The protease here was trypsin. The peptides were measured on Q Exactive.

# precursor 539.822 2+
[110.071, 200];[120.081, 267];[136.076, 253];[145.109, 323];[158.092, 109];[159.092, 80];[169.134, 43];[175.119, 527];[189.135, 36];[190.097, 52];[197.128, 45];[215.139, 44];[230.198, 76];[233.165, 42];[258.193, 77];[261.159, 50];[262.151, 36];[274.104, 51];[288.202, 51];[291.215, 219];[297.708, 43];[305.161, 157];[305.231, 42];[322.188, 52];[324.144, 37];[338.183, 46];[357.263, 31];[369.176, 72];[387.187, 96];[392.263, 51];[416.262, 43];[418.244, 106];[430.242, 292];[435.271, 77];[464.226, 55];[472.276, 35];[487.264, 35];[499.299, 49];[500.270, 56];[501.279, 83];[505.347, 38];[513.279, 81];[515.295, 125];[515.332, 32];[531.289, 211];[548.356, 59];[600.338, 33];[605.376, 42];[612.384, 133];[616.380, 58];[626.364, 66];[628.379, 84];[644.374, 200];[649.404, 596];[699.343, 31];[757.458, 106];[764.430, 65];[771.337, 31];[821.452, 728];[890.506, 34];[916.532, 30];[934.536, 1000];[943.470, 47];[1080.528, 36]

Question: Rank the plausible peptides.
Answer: (+144.10)-IGDTILFR [high, 99%]

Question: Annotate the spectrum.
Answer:
m/z 120.081: F immonium
m/z 145.109: tag ion
m/z 158.092: y_1-NH3
m/z 175.119: y_1
m/z 197.128: internal TI-H2O
m/z 215.139: internal TI
m/z 230.198: a_1
m/z 233.165: internal LF-CO
m/z 258.193: b_1
m/z 261.159: internal LF
m/z 274.104: internal GDT
m/z 305.161: y_2-NH3
m/z 322.188: y_2
m/z 387.187: internal GDTI
m/z 418.244: y_3-NH3
m/z 430.242: b_3
m/z 435.271: y_3
m/z 513.279: b_4-H2O
m/z 531.289: b_4
m/z 548.356: y_4
m/z 616.380: a_5
m/z 626.364: b_5-H2O
m/z 644.374: b_5
m/z 649.404: y_5
m/z 757.458: b_6
m/z 764.430: y_6
m/z 821.452: y_7

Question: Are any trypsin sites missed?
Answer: No site was missed.

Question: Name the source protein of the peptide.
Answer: NADH-cytochrome b5 reductase 2 (Cyb5r2, Q3KNK3), residues 111 to 118.